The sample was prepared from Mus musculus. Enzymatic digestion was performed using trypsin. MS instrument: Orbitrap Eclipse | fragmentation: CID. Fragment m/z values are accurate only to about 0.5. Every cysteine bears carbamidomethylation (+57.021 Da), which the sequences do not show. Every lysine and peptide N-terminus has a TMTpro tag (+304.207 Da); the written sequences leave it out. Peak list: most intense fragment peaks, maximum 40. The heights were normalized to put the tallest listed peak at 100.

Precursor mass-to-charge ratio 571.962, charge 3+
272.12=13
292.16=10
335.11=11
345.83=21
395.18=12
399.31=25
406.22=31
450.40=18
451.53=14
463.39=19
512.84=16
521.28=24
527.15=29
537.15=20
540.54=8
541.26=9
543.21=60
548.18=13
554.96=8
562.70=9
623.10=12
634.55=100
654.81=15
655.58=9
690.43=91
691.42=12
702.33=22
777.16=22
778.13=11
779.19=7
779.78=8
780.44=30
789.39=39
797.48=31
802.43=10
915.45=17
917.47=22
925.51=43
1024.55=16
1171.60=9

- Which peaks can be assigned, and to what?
  335.11 -> y2+ +CR; 406.22 -> y3+ +A; 543.21 -> y4+ +H; 272.12 -> y4++; 345.83 -> y5++ +F; 789.39 -> y6+ +V; 395.18 -> y6++; 917.47 -> y7+ +Q; 521.28 -> b2+ +SE; 634.55 -> b3+ +L; 797.48 -> b4+ +Y; 925.51 -> b5+ +Q; 463.39 -> b5++; 1024.55 -> b6+ +V; 512.84 -> b6++; 1171.60 -> b7+ +F; 654.81 -> b8++ +H; 690.43 -> b9++ or y5+

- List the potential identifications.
  SELYQVFHACR
ID confidence: confident

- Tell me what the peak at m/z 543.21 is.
  The peak at m/z 543.21 is assigned to y4+, which represents the last 4 residues (HACR), charge 1+.